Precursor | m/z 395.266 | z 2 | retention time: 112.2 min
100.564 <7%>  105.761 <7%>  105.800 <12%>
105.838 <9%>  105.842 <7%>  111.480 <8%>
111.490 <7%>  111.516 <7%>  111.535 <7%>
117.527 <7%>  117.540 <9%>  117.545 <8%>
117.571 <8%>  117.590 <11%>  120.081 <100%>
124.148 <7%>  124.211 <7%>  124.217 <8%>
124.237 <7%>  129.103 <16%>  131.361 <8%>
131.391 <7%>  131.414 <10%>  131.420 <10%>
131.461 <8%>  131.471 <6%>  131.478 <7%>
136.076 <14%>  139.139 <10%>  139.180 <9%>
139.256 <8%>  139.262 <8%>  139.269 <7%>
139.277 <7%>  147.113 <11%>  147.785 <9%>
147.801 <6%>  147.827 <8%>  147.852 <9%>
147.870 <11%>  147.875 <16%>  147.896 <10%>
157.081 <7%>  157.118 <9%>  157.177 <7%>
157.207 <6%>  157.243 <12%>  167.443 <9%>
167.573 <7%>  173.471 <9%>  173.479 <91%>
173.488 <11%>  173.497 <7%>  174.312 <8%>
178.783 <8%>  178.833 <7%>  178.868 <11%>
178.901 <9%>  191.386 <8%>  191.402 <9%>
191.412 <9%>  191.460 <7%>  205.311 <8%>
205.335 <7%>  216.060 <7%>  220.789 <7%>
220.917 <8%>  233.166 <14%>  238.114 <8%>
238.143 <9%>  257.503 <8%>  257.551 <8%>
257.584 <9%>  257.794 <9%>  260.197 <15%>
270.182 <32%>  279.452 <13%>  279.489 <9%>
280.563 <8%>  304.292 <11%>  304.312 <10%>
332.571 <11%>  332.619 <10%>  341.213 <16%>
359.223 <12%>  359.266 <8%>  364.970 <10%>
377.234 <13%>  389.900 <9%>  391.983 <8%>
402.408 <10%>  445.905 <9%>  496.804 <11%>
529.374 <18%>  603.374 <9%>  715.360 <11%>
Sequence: FLGLVLK
Confidence: highly likely, 90%
Next best: none
Formula: C40H68N8O8 | Calculated monoisotopic mass: 788.5160 Da | Backbone bonds with an ion: 4 of 6 | Organism: Nitratidesulfovibrio vulgaris
What each peak is:
120.081: imm(F)
129.103: y1-H2O
147.113: y1
233.166: a2
260.197: y2
359.266: y3
529.374: y5

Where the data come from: Organism: Nitratidesulfovibrio vulgaris str. Hildenborough. Conditions of this sample: strain: Hildenborough DSM 644; material: whole cell pellet; treatment: no sulfamethoxazole; dose: 0 µM; medium: hydrogen, acetate, sulfate; time: day 31, late stationary phase; extract: tryptic digest of crude extract. Peptides were produced with trypsin as the protease. Spectra were acquired by HCD fragmentation; the instrument was Orbitrap Fusion.